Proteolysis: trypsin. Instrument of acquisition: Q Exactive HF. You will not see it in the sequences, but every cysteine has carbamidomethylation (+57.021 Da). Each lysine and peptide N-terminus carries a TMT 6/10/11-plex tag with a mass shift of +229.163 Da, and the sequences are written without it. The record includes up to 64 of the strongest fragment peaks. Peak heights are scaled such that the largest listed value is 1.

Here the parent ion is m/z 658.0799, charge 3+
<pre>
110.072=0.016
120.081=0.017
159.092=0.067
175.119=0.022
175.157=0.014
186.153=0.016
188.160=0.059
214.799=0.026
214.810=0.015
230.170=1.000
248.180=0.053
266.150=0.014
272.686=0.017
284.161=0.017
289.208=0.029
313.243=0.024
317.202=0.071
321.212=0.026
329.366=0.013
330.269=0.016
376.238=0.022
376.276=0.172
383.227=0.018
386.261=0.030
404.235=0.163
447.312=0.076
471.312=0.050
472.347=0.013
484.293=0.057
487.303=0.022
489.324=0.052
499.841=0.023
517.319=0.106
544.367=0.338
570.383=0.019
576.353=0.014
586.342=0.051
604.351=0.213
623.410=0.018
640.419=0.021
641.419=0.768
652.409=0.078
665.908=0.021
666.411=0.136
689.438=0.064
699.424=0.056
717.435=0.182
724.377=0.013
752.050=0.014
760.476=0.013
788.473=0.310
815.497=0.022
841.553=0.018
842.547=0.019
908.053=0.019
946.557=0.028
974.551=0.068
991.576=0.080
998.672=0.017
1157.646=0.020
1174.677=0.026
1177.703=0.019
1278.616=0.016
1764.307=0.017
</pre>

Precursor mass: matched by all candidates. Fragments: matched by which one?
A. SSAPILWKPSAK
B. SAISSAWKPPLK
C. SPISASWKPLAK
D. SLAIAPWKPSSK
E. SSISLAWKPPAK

The peptide is SSISLAWKPPAK (E).

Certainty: 99%
Identified fragments: 376.276 y1, 447.312 y2, 544.367 y3, 272.686 y3++, 641.419 y4, 321.212 y4++, 998.672 y5, 499.841 y5++, 317.202 b1, 404.235 b2, 517.319 b3, 604.351 b4, 717.435 b5, 788.473 b6, 974.551 b7, 666.411 b8++, 623.410 y4-H2O, 586.342 b4-H2O, 699.424 b5-H2O, 289.208 a1, 376.238 a2, 489.324 a3, 576.353 a4, 689.438 a5, 760.476 a6, 946.557 a7, 652.409 parent-NH3+++, 266.150 internal PPA, 159.092 immonium W, 230.170 intact tag